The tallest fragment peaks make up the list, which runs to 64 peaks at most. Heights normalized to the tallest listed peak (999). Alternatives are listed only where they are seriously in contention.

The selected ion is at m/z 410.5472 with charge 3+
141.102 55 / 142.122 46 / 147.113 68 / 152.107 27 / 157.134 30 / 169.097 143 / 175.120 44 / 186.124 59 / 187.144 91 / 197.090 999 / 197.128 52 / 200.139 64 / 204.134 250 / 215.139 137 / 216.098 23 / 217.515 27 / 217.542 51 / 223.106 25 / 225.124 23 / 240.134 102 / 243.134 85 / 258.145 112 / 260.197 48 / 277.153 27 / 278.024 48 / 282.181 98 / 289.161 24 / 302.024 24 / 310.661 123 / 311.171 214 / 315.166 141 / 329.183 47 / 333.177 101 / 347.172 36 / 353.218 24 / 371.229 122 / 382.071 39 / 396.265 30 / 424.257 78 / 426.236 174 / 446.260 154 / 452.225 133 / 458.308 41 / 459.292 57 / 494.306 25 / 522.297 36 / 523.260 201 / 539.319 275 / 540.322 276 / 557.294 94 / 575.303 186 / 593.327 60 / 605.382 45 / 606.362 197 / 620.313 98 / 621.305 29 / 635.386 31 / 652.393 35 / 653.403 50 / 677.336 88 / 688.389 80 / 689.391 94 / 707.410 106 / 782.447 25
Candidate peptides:
1. PAAAIEGPAYNR | 99%
Formula: C54H84N16O17
Error: -0.2 ppm
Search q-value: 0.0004
From protein: Heat shock protein beta-1 (HSPB1, Q3T149)
Location: 60-71
Taxon: Bos taurus
Measured neutral mass: 1228.620 Da
Order not fixed by the main ion series: P1-A2
Explained peaks:
| m/z | ion |
|---|---|
| 141.10 | a2 |
| 169.10 | b2 |
| 175.12 | y1 |
| 240.13 | b3 |
| 289.16 | y2 |
| 310.66 | y5++ |
| 311.17 | b4 |
| 424.26 | b5 |
| 452.23 | y3 |
| 523.26 | y4 |
| 620.31 | y5 |
| 677.34 | y6 |

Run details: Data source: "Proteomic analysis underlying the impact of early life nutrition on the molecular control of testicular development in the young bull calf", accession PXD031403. The sample was prepared from Bos taurus. Enzyme: trypsin. MS2 spectra: HCD, acquired on Q Exactive.